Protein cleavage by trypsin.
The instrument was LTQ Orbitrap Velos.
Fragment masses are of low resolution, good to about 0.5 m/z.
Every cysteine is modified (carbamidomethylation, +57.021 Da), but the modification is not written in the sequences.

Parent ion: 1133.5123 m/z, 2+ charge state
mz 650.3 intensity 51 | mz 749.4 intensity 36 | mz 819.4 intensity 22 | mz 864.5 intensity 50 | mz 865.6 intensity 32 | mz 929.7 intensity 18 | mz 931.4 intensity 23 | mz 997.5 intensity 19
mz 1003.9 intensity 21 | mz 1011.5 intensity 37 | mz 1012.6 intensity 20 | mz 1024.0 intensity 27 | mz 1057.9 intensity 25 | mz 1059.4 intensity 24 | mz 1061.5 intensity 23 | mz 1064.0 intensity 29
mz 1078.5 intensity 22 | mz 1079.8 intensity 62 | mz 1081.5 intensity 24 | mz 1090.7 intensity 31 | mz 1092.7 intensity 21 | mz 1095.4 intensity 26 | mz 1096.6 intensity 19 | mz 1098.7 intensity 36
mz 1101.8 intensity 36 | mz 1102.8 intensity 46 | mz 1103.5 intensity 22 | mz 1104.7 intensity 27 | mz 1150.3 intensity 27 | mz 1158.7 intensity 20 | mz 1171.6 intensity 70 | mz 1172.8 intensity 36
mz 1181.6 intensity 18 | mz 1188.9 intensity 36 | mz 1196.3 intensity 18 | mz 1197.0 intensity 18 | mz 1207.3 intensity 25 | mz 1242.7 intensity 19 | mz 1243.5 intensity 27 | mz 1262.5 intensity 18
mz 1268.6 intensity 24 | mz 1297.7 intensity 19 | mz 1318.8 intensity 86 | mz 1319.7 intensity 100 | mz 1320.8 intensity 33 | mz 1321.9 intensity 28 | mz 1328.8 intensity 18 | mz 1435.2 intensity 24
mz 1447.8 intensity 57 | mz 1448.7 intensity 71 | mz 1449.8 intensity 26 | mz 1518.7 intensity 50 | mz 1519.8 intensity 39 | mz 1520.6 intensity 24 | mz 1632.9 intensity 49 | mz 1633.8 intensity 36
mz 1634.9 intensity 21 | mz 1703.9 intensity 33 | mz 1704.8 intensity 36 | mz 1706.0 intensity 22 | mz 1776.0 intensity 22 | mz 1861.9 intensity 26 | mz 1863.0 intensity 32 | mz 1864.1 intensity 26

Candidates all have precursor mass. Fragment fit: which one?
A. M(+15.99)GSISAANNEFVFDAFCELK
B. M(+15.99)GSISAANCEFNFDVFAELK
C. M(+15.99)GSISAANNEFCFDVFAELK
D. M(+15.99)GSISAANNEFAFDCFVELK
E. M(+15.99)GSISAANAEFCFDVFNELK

E, peptide M(+15.99)GSISAANAEFCFDVFNELK. Totals of matched b and y ions: 5 for A, 5 for B, 5 for C, 6 for D and 14 for E.

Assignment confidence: 0.99
Fragment matches: [(650.3, "y(5)"), (749.4, "y(6)"), (819.4, "b(9)"), (864.5, "y(7)"), (865.6, "y(7) iso1"), (931.4, "b(10)-NH3 or y(16)^2"), (1011.5, "y(8)"), (1012.6, "y(8) iso1"), (1078.5, "b(11)-NH3"), (1095.4, "b(11)"), (1171.6, "y(9)"), (1172.8, "y(9) iso1"), (1318.8, "y(10)"), (1447.8, "y(11)"), (1518.7, "y(12)"), (1519.8, "y(12) iso1"), (1632.9, "y(13)"), (1633.8, "y(13) iso1"), (1703.9, "y(14)"), (1704.8, "y(14) iso1"), (1861.9, "y(16)"), (1863.0, "y(16) iso1")]